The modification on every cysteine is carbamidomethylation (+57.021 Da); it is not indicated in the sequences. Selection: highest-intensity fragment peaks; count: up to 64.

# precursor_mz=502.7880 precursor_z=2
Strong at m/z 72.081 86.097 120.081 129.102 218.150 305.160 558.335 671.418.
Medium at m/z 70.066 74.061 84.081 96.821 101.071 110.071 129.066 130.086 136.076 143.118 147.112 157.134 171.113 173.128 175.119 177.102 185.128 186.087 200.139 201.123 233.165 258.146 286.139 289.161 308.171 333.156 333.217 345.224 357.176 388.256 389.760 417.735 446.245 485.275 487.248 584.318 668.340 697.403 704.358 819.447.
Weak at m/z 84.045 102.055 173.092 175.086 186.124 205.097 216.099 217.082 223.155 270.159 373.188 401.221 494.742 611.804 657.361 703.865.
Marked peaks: 72.081 = immonium V, 86.097 = immonium L/I, 110.071 = immonium H, 120.081 = immonium F, 136.076 = immonium Y, 143.118 = a2, 171.113 = b2, 175.119 = y1, 305.160 = y2-NH3, 308.171 = b3, 417.735 = y6^2, 446.245 = y7^2, 584.318 = b5, 697.403 = y5
Possible identities:
1) LGHIYVFR - 0.98
Precursor error: +1.1 ppm
Backbone bonds with an ion: 5 of 7
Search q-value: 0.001
Measured neutral mass: 1003.561 Da
Residues whose order the peaks leave open: I4-Y5, V6-F7

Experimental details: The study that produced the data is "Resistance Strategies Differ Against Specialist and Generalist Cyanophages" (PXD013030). Sample conditions: organism: Synechococcus; treatment: cyanophage infection. Proteolytic enzyme: trypsin. How were the spectra acquired? On Q Exactive, using HCD.